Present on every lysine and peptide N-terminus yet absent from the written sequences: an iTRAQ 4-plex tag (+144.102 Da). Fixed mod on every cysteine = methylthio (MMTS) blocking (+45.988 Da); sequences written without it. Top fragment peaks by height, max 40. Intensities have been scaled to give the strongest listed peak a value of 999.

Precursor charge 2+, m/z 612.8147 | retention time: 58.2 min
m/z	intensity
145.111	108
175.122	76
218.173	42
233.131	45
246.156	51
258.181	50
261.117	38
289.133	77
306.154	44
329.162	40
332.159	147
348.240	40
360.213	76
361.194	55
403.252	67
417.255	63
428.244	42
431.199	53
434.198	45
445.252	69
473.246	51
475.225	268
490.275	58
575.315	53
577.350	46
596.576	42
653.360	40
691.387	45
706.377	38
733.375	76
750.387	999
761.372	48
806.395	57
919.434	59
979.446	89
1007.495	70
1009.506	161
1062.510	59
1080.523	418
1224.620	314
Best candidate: TNDPYAIMR
Match probability: 99%
Modified residues: only the fixed ones | Formula: C50[13C]3H85N14[15N]O16S | Precursor error: +4.7 ppm | Cleavages seen: 6 of 8 | Species: Acidithiobacillus ferrooxidans | Precursor neutral mass: 1223.615 Da | Residues the ladder does not order: N2-D3, P4-Y5
Peaks accounted for:
* 175.122 = y1 +R
* 306.154 = y2 +M
* 490.275 = y4 +AI
* 750.387 = y6 +PY
* 246.156 = b1 +T
* 475.225 = b3 +ND
* 806.395 = b6 +PYA
* 289.133 = y2-NH3
* 473.246 = y4-NH3
* 733.375 = y6-NH3
* 1224.620 = p
* 332.159 = PYA internal

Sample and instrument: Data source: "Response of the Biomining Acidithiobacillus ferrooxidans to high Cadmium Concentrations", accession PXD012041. The sample was prepared from Acidithiobacillus ferrooxidans ATCC 53993. Experimental condition: strain: ATCC 53993; material: cells; itraq mix: control (114), adapted to 100 mM CdSO4 (115), 60 min shock in 75 mM CdSO4 (116). Protease used: trypsin. The instrument used was TripleTOF 5600.